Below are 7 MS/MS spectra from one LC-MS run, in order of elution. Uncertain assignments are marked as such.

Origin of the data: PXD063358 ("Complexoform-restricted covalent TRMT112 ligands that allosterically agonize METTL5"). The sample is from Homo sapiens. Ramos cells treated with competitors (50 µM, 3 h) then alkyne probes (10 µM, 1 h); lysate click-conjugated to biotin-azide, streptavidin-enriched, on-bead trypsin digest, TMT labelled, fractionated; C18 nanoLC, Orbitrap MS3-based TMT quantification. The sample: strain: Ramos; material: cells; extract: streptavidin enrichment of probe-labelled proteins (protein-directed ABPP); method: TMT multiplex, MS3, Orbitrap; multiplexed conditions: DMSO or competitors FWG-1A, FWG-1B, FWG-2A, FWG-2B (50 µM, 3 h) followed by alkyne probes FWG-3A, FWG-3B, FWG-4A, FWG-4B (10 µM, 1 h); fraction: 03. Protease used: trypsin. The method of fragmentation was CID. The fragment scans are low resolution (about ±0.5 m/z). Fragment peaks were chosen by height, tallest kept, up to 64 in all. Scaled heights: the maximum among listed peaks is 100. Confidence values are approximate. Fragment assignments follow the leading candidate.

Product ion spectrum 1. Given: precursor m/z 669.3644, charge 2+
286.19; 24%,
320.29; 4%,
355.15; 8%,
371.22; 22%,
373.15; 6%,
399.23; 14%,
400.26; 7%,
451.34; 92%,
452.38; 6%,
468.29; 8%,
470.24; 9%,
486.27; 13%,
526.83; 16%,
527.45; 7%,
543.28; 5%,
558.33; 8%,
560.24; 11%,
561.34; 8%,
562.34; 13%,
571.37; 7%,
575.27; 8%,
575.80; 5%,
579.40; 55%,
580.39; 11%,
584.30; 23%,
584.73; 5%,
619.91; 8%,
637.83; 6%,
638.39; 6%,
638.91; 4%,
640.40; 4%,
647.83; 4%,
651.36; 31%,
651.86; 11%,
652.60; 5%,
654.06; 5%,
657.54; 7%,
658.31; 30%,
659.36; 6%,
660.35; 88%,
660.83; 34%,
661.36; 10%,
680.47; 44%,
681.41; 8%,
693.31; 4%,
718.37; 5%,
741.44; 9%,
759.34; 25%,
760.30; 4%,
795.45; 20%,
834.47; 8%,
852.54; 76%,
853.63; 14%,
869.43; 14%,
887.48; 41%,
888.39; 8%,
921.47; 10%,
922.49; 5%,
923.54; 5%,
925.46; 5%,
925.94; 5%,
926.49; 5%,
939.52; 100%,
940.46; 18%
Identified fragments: 451.34 = y1; 579.40 = y2; 680.47 = y3; 795.45 = y4; 852.54 = y5; 939.52 = y6; 470.24 = y6^2; 526.83 = y7^2; 584.30 = y8^2; 619.91 = y9^2; 286.19 = b3; 399.23 = b4; 486.27 = b5; 543.28 = b6; 658.31 = b7; 759.34 = b8; 887.48 = b9; 562.34 = y2-NH3; 834.47 = y5-H2O; 921.47 = y6-H2O; 468.29 = b5-H2O; 640.40 = b7-H2O; 741.44 = b8-H2O; 869.43 = b9-H2O; 371.22 = a4; 660.35 = prec-H2O^2; 452.38 = y1 isotope; 580.39 = y2 isotope; 659.36 = b7 isotope; 681.41 = y3 isotope; 760.30 = b8 isotope; 853.63 = y5 isotope; 888.39 = b9 isotope; 940.46 = y6 isotope
Top hit: VADISGDTQK(tmtpro)
How sure: 0.99
Modifications: a TMTpro tag on K10
Molecular formula: C50[13C]7H97N13[15N]2O21
Theoretical neutral mass: 1336.7159 Da
Neutral mass: 1336.714 Da
Residues the ladder does not order: none

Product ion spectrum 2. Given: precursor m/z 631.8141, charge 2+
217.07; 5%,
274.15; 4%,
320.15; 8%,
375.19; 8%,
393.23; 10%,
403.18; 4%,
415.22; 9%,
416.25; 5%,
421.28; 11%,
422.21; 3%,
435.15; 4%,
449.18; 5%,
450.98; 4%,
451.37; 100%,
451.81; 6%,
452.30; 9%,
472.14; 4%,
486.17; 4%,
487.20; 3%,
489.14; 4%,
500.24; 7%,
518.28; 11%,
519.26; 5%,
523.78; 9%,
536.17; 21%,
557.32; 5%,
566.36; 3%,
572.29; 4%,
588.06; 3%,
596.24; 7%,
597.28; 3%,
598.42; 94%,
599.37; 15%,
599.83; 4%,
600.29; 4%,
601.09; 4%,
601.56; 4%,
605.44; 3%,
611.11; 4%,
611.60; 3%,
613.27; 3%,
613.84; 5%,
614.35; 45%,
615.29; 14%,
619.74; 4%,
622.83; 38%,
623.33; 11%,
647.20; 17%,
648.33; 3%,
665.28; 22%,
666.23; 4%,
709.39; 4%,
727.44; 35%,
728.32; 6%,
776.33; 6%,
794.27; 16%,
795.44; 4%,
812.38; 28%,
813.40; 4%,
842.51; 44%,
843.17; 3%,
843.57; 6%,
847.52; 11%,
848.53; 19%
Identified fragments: 451.37 = y1; 598.42 = y2; 727.44 = y3; 842.51 = y4; 523.78 = y6^2; 217.07 = b2; 274.15 = b3; 421.28 = b4; 536.17 = b5; 665.28 = b6; 812.38 = b7; 403.18 = b4-H2O; 518.28 = b5-H2O; 647.20 = b6-H2O; 794.27 = b7-H2O; 393.23 = a4; 622.83 = prec-H2O^2; 422.21 = b4 isotope; 599.37 = y2 isotope; 648.33 = b6-H2O isotope; 666.23 = b6 isotope; 728.32 = y3 isotope; 795.44 = b7-H2O isotope; 813.40 = b7 isotope
Top hit: TDGFDEFK(tmtpro)
How sure: 0.99
Modifications: a TMTpro tag on K8
Molecular formula: C51[13C]7H84N10[15N]2O19
Theoretical neutral mass: 1261.6151 Da
Neutral mass: 1261.614 Da
Residues the ladder does not order: T1-D2

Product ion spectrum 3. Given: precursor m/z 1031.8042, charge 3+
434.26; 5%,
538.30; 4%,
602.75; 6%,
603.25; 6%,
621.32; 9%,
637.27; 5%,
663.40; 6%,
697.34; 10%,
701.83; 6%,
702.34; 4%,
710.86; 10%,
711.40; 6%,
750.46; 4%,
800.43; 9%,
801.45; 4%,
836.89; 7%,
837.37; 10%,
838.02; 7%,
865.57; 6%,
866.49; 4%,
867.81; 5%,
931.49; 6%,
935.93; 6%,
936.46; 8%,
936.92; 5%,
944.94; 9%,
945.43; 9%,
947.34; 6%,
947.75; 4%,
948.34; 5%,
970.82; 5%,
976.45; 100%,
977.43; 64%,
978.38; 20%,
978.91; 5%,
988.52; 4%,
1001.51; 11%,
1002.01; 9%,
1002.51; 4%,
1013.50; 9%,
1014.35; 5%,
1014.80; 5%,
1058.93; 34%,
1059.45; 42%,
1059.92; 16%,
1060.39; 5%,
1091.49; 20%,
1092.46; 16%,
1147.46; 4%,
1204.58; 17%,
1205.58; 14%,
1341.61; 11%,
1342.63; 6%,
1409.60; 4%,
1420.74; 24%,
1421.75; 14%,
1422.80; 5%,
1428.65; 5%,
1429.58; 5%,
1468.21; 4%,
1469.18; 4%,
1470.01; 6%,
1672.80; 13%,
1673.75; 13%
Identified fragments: 621.32 = y5; 750.46 = y6; 976.45 = y8; 1091.49 = y9; 1204.58 = y10; 602.75 = y10^2; 1341.61 = y11; 1428.65 = y12; 1672.80 = y14; 837.37 = y14^2; 944.94 = y16^2; 1147.46 = y19^2; 434.26 = b1; 663.40 = b4; 800.43 = b5; 711.40 = b10^2; 1002.01 = b15^2; 1059.45 = b16^2; 1409.60 = b22^2; 801.45 = b5 isotope; 977.43 = y8 isotope; 1092.46 = y9 isotope; 1342.63 = y11 isotope; 1429.58 = y12 isotope; 1673.75 = y14 isotope
Top hit: (tmtpro)-EATGHFQ(deam)ESEPFSHIDPEESEETR
How sure: 0.70
Competing matches: (tmtpro)-EATGHFQESEPFSHIDPEESEETR at M+1 (confidence 0.20)
A deamidated peptide is hard to tell from a heavier isotope of the unmodified one.
Neutral mass: 3092.391 Da

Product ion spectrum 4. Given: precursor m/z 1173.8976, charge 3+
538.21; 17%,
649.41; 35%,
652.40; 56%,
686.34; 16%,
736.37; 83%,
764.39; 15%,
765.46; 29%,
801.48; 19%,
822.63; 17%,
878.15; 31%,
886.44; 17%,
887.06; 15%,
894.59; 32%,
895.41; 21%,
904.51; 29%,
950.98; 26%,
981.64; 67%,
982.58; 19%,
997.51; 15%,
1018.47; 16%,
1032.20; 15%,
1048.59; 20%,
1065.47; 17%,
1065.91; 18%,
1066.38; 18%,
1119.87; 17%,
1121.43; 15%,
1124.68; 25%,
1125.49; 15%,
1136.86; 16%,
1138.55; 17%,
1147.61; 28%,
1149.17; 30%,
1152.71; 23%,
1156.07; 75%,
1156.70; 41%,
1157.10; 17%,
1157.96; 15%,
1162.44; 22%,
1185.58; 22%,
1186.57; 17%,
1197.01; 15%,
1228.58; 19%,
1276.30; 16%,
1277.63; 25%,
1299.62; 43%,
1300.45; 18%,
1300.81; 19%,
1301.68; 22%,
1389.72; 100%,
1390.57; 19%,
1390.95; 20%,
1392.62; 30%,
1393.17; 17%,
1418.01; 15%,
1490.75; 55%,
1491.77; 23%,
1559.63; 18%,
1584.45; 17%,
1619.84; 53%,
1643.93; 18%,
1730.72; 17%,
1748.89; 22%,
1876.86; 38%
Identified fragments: 652.40 = y3; 894.59 = y5; 981.64 = y6; 1185.58 = y8; 1643.93 = y13; 822.63 = y13^2; 950.98 = y15^2; 1392.62 = y23^2; 649.41 = b4; 736.37 = b5; 904.51 = b7; 1018.47 = b8; 1147.61 = b9; 1389.72 = b11; 1490.75 = b12; 1619.84 = b13; 1748.89 = b14; 1876.86 = b15; 1197.01 = b21^2; 1299.62 = y21-H2O^2; 765.46 = y4 or y12^2; 886.44 = y14^2 or b7-H2O; 1065.91 = y17^2 or b18-H2O^2; 895.41 = y5 isotope; 982.58 = y6 isotope; 1186.57 = y8 isotope; 1390.57 = b11 isotope
Top hit: (tmtpro)-GESASPANEEITEEQNGTAN(deam)GFSEINSK(tmtpro)
How sure: 0.50
Competing matches: (tmtpro)-GESASPANEEITEEQN(deam)GTANGFSEINSK(tmtpro) (confidence 0.45)
Positional isomers that this scan does not fully resolve.
Neutral mass: 3518.671 Da

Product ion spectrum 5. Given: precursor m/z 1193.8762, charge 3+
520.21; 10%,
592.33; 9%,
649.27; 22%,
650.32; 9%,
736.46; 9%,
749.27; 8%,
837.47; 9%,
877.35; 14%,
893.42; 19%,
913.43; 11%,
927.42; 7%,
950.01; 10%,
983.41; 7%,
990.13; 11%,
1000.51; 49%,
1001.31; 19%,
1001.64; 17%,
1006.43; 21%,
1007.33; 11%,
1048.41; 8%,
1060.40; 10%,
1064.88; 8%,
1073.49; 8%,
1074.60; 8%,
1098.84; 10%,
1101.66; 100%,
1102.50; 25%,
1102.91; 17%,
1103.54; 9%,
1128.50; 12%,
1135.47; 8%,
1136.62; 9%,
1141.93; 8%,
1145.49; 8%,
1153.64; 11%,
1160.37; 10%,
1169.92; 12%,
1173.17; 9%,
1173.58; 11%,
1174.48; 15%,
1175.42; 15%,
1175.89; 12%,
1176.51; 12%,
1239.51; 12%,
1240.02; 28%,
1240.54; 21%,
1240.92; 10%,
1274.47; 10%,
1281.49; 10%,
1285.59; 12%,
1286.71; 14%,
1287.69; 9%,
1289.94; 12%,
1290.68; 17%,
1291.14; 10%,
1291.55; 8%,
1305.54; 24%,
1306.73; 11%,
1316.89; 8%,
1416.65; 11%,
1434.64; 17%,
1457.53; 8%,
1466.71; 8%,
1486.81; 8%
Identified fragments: 520.21 = y4; 649.27 = y5; 877.35 = y7; 1006.43 = y8; 1135.47 = y9; 1305.54 = y11; 1434.64 = y12; 1240.02 = y22^2; 1289.94 = y23^2; 592.33 = b3; 736.46 = b5; 837.47 = b6; 1000.51 = b7; 1101.66 = b8; 1285.59 = b10; 893.42 = b15^2; 950.01 = b16^2; 1174.48 = y10-H2O; 1128.50 = b19-H2O^2; 1073.49 = b18^2 or a8; 650.32 = y5 isotope; 1001.31 = b7 isotope; 1007.33 = y8 isotope; 1102.50 = b8 isotope; 1306.73 = y11 isotope
Top hit: (tmtpro)-SISGSTYTPSEAGNELDMELGEEEVEEESR at M+1
How sure: 0.90
Modifications: a TMTpro tag on the N-terminus
Molecular formula: C141[13C]7H233N35[15N]2O63S
Theoretical neutral mass: 3577.6062 Da
Neutral mass: 3578.607 Da (M+1 peak)
Residues the ladder does not order: S1-S3, G4-S5, P9-S10, E11-E15, D17-M18, L20-G21, E24-V25, E27-R30

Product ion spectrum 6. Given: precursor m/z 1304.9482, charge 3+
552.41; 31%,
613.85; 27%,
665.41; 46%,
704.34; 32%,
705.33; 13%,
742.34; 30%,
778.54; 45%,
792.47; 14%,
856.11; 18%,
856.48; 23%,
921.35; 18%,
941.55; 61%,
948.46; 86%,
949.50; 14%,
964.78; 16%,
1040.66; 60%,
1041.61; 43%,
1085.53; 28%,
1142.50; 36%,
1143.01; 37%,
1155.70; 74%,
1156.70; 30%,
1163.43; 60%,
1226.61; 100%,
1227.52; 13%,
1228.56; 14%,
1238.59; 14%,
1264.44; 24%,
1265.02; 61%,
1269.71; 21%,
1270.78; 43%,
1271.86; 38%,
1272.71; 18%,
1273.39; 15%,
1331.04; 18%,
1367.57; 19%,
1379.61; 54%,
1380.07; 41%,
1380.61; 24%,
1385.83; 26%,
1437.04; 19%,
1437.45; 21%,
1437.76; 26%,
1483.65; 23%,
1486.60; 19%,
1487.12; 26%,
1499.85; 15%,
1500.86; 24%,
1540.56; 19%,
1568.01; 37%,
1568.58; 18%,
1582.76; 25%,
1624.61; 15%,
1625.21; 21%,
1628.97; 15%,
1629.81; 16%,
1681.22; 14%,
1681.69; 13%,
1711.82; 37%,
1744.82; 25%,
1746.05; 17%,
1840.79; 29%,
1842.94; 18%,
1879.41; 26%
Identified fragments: 552.41 = y2; 665.41 = y3; 778.54 = y4; 941.55 = y5; 1040.66 = y6; 1155.70 = y7; 1270.78 = y8; 1385.83 = y9; 1500.86 = y10; 1629.81 = y11; 1744.82 = y12; 1540.56 = y23^2; 704.34 = b3; 948.46 = b5; 1226.61 = b7; 613.85 = b7^2; 1483.65 = b9; 742.34 = b9^2; 1582.76 = b10; 1711.82 = b11; 856.48 = b11^2; 1840.79 = b12; 964.78 = b13^2; 1142.50 = b16^2; 1265.02 = b18^2; 1379.61 = b20^2; 1437.45 = b21^2; 1486.60 = b22^2; 1568.01 = b23^2; 1624.61 = b24^2; 1681.22 = b25^2; 705.33 = b3 isotope; 949.50 = b5 isotope; 1041.61 = y6 isotope; 1156.70 = y7 isotope; 1227.52 = b7 isotope; 1271.86 = y8 isotope
Top hit: (tmtpro)-RQDEDYDEQVEESLQDEDDN(deam)DVYILTK(tmtpro)
How sure: 0.95
Modifications: a TMTpro tag on the N-terminus, deamidation on N20 and a TMTpro tag on K27
Molecular formula: C153[13C]14H256N36[15N]4O67
Theoretical neutral mass: 3911.8206 Da
Neutral mass: 3911.823 Da
Residues the ladder does not order: R1-D3, Y6-D7, E8-Q9, L14-Q15, T26-K27

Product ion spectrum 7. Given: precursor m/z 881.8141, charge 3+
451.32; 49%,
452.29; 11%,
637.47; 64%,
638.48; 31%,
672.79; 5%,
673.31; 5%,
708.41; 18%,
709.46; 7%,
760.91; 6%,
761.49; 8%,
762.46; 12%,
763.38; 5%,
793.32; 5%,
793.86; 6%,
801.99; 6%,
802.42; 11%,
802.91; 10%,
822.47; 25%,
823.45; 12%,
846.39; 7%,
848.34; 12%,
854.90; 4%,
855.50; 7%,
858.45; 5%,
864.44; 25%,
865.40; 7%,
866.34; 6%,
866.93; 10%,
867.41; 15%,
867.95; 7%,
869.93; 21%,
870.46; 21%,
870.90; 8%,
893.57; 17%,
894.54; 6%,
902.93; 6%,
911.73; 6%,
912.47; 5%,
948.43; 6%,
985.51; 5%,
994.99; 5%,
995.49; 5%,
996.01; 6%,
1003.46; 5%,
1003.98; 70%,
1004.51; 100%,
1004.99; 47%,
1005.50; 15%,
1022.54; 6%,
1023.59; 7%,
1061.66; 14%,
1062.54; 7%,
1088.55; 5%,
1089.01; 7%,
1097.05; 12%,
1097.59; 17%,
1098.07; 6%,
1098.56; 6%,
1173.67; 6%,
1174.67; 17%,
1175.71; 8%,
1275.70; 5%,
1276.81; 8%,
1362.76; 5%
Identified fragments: 451.32 = y1; 637.47 = y2; 708.41 = y3; 822.47 = y4; 893.57 = y5; 1022.54 = y6; 848.34 = y13^2; 762.46 = b4; 948.43 = b5; 1061.66 = b6; 1174.67 = b7; 1275.70 = b8; 1362.76 = b9; 760.91 = b11^2; 911.73 = b14^2; 1004.51 = b16^2; 1097.05 = b17^2; 802.42 = b12-H2O^2; 866.93 = b13-H2O^2; 994.99 = b16-H2O^2; 452.29 = y1 isotope; 638.48 = y2 isotope; 709.46 = y3 isotope; 763.38 = b4 isotope; 823.45 = y4 isotope; 894.54 = y5 isotope; 1062.54 = b6 isotope; 1175.71 = b7 isotope
Top hit: (tmtpro)-IN(deam)TQWLLTSGTTEANAWK(tmtpro)
How sure: 0.60
Competing matches: (tmtpro)-INTQ(deam)WLLTSGTTEANAWK(tmtpro) (confidence 0.35)
Positional isomers that this scan does not fully resolve.
Neutral mass: 2642.420 Da